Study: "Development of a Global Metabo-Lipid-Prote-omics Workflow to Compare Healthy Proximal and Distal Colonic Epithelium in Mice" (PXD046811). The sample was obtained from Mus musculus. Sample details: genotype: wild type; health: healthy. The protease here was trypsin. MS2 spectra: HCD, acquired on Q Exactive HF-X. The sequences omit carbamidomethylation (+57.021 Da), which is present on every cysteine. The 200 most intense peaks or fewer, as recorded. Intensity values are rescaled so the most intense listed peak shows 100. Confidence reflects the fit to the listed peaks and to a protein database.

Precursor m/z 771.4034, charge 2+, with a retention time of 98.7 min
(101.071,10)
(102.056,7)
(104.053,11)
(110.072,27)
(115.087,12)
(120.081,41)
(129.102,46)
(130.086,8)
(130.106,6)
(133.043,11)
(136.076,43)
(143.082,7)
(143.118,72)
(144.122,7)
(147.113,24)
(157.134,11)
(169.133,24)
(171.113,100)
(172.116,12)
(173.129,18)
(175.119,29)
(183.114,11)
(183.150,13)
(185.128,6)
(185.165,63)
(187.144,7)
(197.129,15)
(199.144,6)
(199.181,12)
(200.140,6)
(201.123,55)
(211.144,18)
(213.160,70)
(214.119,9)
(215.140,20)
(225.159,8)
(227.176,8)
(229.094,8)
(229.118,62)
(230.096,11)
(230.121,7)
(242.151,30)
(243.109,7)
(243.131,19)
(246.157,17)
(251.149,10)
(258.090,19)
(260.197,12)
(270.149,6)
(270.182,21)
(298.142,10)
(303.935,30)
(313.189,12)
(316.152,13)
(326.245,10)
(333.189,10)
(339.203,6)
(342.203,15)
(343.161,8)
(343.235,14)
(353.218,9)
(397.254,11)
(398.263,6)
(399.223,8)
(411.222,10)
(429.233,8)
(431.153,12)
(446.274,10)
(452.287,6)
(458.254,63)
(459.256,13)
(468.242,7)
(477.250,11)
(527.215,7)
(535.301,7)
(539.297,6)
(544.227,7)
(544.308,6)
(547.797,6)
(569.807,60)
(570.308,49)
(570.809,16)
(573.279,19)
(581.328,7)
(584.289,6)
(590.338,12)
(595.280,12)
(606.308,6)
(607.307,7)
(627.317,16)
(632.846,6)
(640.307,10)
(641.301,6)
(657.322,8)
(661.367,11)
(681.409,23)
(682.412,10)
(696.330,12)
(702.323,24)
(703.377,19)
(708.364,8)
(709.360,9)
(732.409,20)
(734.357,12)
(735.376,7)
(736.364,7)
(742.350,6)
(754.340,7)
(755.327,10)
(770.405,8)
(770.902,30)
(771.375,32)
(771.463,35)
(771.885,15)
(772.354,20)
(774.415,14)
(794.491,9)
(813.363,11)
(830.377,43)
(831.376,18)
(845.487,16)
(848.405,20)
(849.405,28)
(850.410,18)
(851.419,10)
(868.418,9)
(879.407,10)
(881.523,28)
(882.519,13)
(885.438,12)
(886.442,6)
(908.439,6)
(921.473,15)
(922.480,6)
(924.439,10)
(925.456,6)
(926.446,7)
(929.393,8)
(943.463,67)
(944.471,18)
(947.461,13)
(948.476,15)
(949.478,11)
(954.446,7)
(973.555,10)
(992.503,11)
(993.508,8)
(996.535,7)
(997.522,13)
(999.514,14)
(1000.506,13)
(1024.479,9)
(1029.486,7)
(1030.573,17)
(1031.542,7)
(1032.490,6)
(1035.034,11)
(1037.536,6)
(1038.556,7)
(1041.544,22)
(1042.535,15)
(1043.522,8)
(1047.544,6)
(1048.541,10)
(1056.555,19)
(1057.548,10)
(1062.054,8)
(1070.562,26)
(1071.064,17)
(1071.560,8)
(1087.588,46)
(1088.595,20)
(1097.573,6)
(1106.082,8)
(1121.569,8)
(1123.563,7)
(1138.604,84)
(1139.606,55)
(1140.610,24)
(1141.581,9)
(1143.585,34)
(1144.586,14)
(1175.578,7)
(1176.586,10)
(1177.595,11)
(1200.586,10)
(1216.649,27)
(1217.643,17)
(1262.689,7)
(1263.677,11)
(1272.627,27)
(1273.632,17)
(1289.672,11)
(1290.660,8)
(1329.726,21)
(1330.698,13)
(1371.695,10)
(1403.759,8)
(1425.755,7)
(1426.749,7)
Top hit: AVVESLLQEDPWR
Conf.: 0.99
PTMs: none
Calculated mass: 1540.7886 Da
Mass error: +2.4 ppm
From protein: Hepatocyte nuclear factor 1-alpha (Hnf1a, P22361)
Species: Mus musculus
Observed mass: 1540.792 Da
Peak labels:
171.113,b2
143.118,a2
943.463,y7
458.254,y3
830.377,y6
1143.585,y9
175.119,y1
1272.627,y10
702.323,y5
270.182,b3
1056.555,y8
573.279,y4
944.471,y7 13C
831.376,y6 13C
1273.632,y10 13C
1144.586,y9 13C
316.152,int(VES)
459.256,y3 13C
172.116,b2 13C
813.363,y6-NH3
298.142,int(VES-H2O)
1371.695,y11
101.071,immonium Q
399.223,b4
429.233,int(VESL)
581.328,b6-H2O
102.056,immonium E
144.122,a2 13C
468.242,b5-H2O
926.446,y7-NH3
925.456,y7-H2O
Likely co-fragmented peptide: DKLDGNELDLSLSDLNEVPVK, charge 3, m/z 771.74; its peaks: y1 147.113, y3 343.235, b7 772.354, b8 885.438, b11 1200.586